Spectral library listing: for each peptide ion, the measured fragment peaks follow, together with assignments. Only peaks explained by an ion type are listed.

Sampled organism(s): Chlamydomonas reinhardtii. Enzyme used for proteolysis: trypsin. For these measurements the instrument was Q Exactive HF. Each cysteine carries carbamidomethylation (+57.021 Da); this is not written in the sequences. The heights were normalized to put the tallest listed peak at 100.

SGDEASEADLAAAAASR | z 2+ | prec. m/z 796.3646
175.119[6] [y1];
245.076[5] [int(DE)];
260.088[5] [b3];
546.297[19] [y6];
617.329[15] [y7];
845.440[24] [y9];
916.475[38] [y10];
1045.547[38] [y11];
1132.561[100] [y12]
Confidence: 99%